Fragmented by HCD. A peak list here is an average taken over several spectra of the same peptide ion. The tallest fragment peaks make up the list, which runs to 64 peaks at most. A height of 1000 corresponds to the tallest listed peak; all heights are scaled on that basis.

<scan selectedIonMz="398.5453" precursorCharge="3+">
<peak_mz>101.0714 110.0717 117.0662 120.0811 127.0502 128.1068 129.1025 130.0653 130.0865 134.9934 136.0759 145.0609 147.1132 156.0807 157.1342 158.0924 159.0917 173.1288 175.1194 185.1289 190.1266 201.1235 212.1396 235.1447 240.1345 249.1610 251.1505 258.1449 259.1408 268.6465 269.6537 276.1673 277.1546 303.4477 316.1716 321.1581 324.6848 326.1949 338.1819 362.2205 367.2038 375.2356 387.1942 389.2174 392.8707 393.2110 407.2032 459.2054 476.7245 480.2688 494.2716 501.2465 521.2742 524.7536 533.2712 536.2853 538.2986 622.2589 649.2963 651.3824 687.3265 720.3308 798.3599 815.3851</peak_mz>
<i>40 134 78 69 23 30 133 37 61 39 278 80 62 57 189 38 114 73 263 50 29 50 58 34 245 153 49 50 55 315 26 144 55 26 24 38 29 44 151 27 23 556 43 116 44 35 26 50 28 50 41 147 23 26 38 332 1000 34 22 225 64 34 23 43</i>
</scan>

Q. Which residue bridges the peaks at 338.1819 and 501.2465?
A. The gap amounts to 163.0646; the matching residue is tyrosine (Y) at residue mass 163.0633.

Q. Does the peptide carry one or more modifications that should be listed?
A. Nope.

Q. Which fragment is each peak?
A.
y1: 175.1194
y2: 338.1819
y3: 501.2465
y4: 687.3265
y5: 815.3851
y6(2+): 476.7245
y7(2+): 533.2712
b3(2+): 190.1266
y1-NH3: 158.0924
y2-NH3: 321.1581
y5-NH3: 798.3599
y7-NH3(2+): 524.7536
b3-NH3: 362.2205
precursor-NH3(3+): 392.8707
imm Q: 101.0714
imm H: 110.0717
imm Y: 136.0759
imm W: 159.0917
precursor-NH3(3+) isotope: 393.2110

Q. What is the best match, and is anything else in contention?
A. KIHQWYYR
Probability: 0.99